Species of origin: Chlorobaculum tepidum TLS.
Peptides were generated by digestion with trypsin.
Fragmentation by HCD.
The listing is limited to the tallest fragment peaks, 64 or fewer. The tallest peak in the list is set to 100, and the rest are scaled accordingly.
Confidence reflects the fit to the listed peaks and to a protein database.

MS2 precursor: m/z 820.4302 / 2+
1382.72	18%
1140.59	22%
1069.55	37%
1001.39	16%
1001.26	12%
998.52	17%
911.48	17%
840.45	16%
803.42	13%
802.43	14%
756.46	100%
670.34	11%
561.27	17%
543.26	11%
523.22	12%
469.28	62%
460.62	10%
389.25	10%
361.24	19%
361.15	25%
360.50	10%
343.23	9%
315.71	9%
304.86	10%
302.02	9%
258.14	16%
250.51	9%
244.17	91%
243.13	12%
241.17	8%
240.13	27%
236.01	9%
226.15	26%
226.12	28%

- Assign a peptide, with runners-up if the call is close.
  KEIEAASAELEPQPK [confident]

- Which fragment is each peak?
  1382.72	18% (y13)
1140.59	22% (y11)
1069.55	37% (y10)
1001.39	16% (unknown)
1001.26	12% (unknown)
998.52	17% (y9)
911.48	17% (y8)
840.45	16% (y7)
803.42	13% (unknown)
802.43	14% (unknown)
756.46	100% (unknown)
670.34	11% (unknown)
561.27	17% (unknown)
543.26	11% (unknown)
523.22	12% (unknown)
469.28	62% (y4)
460.62	10% (unknown)
389.25	10% (unknown)
361.24	19% (unknown)
361.15	25% (unknown)
360.50	10% (unknown)
343.23	9% (a3)
315.71	9% (unknown)
304.86	10% (unknown)
302.02	9% (unknown)
258.14	16% (b2)
250.51	9% (unknown)
244.17	91% (y2)
243.13	12% (int. EI)
241.17	8% (unknown)
240.13	27% (b2-H2O)
236.01	9% (unknown)
226.15	26% (y2-H2O)
226.12	28% (int. PQ)

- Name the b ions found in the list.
  b2.

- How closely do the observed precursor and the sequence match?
  The computed m/z is 820.4305; the error is therefore -0.4 ppm.